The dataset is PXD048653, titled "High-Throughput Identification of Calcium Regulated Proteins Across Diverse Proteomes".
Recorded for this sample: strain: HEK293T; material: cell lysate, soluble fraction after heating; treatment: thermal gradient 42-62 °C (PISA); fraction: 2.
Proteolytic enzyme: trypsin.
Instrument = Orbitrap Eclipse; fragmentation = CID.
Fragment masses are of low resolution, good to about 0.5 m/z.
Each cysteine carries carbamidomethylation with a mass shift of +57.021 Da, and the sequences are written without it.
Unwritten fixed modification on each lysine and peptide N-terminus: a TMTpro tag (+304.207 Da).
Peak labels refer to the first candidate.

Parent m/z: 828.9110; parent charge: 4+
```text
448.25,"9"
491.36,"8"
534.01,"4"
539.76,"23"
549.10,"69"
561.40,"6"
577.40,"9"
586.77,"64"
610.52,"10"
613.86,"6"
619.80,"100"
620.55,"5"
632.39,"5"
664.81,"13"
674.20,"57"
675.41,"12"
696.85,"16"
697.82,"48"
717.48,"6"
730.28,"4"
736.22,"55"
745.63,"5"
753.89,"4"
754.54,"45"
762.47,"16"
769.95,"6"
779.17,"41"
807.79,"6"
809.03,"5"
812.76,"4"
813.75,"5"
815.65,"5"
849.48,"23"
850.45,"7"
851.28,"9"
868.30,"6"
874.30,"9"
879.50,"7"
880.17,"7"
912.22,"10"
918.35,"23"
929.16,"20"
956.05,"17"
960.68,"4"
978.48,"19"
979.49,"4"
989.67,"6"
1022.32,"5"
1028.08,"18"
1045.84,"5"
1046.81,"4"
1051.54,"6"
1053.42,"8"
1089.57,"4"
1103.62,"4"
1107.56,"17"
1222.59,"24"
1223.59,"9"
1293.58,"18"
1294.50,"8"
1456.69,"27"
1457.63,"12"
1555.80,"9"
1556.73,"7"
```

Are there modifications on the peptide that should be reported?
No, there is none to report.

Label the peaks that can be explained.
y_4 (448.25), y_5 (561.40), y_6 (675.41), y_7 (762.47), y_8 (849.48), y_9 (978.48), y_10 (1107.56), y_11 (1222.59), y_12 (1293.58), y_13 (1456.69), y_14 (1555.80), b_1 (491.36), b_3 (717.48), b_5^2 (632.39), b_6^2 (696.85), b_7^2 (754.54), b_9^2 (879.50), b_10^2 (929.16), b_11^3 (674.20), b_12^3 (697.82), b_13^2 (1103.62), b_13^3 (736.22), b_14^3 (779.17), b_16^3 (851.28), b_18^3 (918.35), b_19^3 (956.05), b_21^3 (1028.08), y_10-H2O (1089.57), y_8+i (850.45), y_9+i (979.49), y_11+i (1223.59), y_12+i (1294.50), y_13+i (1457.63), y_14+i (1556.73)

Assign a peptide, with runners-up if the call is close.
1. WPENKEDHLVYADEESSNITDGR | 99%

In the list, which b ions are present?
b1, b3, b5, b6, b7, b9, b10, b11, b12, b13, b14, b16, b18, b19 and b21.

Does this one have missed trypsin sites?
Yes, 1: after K5.

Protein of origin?
Nuclear pore complex protein Nup153 (NUP153, P49790), residues 78 to 100.